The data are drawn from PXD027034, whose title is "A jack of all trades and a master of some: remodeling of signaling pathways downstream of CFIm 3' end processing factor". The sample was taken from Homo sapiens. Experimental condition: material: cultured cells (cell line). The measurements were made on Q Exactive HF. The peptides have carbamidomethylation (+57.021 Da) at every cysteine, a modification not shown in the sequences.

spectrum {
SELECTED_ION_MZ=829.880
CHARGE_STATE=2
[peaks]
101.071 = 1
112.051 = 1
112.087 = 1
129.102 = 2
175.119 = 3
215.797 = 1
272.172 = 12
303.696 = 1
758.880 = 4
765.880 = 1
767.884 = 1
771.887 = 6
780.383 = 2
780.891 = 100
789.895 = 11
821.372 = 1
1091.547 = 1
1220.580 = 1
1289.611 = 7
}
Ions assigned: none
Candidate peptides: unknown
Precursor neutral mass: 1657.745 Da